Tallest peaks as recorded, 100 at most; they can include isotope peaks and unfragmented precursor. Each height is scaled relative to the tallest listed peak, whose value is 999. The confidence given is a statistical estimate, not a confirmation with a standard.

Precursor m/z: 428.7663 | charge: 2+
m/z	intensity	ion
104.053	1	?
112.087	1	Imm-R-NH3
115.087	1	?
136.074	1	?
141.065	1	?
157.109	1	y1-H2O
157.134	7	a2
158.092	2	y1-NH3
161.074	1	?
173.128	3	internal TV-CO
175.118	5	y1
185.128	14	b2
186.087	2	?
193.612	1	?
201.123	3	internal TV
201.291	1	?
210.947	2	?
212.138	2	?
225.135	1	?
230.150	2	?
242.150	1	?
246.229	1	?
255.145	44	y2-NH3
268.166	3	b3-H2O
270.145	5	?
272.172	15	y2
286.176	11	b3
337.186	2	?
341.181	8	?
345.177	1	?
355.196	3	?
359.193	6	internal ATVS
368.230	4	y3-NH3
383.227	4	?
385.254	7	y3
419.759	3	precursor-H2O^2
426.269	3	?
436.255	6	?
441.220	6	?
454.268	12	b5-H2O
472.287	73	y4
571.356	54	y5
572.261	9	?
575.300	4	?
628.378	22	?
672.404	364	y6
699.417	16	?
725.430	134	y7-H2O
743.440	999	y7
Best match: IATVSIPR
Estimated probability: 99%
Alternative assignments: none
Modifications: none | Elemental formula: C38H69N11O11 | Intensity explained: 94% | Bond coverage: 7 of 7 | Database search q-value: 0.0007 | Observed mass: 855.518 Da

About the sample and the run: Sample origin: Chlamydomonas reinhardtii. Sample conditions: material: cells, membrane-enriched pellet; treatment: control (UV-B blocked); time: 16 h; medium: High Salt Medium. Digested with trypsin. Run on Q Exactive HF.